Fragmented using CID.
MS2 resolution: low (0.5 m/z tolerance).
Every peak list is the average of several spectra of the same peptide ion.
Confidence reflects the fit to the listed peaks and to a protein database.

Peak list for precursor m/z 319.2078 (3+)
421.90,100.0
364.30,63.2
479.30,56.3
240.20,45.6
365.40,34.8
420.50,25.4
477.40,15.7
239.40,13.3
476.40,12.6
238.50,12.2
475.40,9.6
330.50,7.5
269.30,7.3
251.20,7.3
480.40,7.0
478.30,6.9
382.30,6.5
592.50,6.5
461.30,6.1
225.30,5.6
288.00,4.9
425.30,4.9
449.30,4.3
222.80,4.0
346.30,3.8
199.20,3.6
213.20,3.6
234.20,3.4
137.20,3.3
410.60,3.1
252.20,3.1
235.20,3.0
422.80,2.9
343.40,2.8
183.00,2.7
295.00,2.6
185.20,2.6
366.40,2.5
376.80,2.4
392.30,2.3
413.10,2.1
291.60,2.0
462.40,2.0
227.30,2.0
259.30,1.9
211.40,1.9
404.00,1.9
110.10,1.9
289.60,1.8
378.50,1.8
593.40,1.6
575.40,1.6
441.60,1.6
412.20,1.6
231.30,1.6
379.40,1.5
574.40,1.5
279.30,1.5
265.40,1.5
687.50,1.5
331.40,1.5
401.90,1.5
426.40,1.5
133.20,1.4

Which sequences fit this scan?
LHLLFKGK - 98%

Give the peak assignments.
239.40 (b4²⁺), 240.20 (y4²⁺), 251.20 (b2), 346.30 (b3-H2O), 364.30 (b3), 376.80 (b6²⁺), 421.90 (y7²⁺), 477.40 (b4), 478.30 (b4 iso1), 479.30 (y4), 480.40 (y4 iso1), 592.50 (y5), 593.40 (y5 iso1)